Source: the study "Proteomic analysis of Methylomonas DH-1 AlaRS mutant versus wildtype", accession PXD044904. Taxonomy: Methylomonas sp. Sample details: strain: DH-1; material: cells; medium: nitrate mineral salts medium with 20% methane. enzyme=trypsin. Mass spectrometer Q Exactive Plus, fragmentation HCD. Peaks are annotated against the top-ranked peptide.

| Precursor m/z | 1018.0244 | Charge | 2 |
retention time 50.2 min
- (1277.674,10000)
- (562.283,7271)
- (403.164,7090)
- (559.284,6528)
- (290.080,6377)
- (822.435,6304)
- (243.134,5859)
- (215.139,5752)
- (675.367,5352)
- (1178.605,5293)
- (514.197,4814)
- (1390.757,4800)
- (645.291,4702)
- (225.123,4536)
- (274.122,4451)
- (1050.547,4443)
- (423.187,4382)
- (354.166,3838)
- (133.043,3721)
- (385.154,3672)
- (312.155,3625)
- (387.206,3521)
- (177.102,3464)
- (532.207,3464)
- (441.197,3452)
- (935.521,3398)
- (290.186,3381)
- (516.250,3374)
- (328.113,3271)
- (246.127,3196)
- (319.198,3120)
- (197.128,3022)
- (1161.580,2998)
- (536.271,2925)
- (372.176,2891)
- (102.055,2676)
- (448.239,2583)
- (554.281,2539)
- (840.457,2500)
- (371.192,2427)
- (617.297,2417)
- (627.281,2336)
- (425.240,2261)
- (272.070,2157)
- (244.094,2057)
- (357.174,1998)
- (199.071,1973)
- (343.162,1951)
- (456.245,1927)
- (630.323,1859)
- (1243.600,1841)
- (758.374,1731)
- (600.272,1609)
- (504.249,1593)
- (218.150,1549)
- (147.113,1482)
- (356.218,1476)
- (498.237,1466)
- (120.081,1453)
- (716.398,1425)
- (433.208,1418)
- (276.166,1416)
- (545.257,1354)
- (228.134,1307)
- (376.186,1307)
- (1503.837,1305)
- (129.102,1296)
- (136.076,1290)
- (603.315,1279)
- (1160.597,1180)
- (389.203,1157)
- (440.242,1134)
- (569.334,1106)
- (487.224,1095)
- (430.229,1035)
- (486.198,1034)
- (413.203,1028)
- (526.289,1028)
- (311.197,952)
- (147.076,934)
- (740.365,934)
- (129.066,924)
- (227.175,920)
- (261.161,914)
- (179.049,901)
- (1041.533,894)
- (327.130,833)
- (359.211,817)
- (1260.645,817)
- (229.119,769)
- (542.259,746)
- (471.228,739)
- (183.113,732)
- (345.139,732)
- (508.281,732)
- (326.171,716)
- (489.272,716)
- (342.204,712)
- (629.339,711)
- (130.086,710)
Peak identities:
147.113,y1 +K
218.150,y2 +A
319.198,y3 +T
448.239,y4 +E
562.283,y5 +N
675.367,y6 +L
822.435,y7 +F
935.521,y8 +I
1050.547,y9 +D
1178.605,y10 +Q
1277.674,y11 +V
1390.757,y12 +I
1503.837,y13 +L
243.134,b2 +EL
372.176,b3 +E
532.207,b4 +C[+57.0215]
645.291,b5 +L
758.374,b6 +I
129.102,y1-H2O
130.086,y1-NH3
430.229,y4-H2O
545.257,y5-NH3
1160.597,y10-H2O
1161.580,y10-NH3
1260.645,y11-NH3
225.123,b2-H2O
354.166,b3-H2O
514.197,b4-H2O
627.281,b5-H2O
740.365,b6-H2O
102.055,a1
215.139,a2
617.297,a5
227.175,internal LI
228.134,internal VQ
229.119,internal DI
244.094,internal QD
246.127,internal C[+57.0215]L-CO
261.161,internal IF
272.070,internal EC[+57.0215]-H2O
274.122,internal C[+57.0215]L
290.080,internal EC[+57.0215]
327.130,internal NET-H2O
343.162,internal VQD
345.139,internal NET
357.174,internal QDI
376.186,internal DIF
385.154,internal LEC[+57.0215]-H2O
387.206,internal C[+57.0215]LI
403.164,internal LEC[+57.0215]
456.245,internal IVQD
489.272,internal DIFL
504.249,internal QDIF
516.250,internal LEC[+57.0215]L
120.081,imm. F
133.043,imm. C(cam)
Peptide call: ELEC[+57.0215]LIVQDIFLNETAK
Conf.: high, 99%
Other candidates: none close
Calculated mass: 2034.0343 Da
Bond coverage: 15 of 16
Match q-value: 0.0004
Neutral mass: 2034.034 Da
Stretches of unproven order: E1-L2